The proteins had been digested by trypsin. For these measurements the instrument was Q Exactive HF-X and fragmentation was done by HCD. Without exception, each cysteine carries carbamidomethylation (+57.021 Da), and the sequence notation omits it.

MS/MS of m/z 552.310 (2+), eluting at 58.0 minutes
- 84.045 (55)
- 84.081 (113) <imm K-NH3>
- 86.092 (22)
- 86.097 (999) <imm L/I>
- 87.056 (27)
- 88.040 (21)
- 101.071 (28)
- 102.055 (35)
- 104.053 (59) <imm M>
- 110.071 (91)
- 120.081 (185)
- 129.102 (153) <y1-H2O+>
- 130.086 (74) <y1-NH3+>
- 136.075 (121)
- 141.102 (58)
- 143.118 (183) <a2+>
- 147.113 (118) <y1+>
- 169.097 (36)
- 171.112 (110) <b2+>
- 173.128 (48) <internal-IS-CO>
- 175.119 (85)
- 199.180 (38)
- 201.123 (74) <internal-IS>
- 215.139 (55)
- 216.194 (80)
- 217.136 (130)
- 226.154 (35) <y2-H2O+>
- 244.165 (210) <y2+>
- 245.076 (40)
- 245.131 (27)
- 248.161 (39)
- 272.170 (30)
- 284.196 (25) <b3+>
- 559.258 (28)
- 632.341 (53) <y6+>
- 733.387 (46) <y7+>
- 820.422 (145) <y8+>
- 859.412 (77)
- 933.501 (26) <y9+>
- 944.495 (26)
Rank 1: GLISTGMTVPK
Estimated probability: 0.99
Mods: none | Chemical formula: C48H86N12O15S | Calculated mass: 1102.6056 Da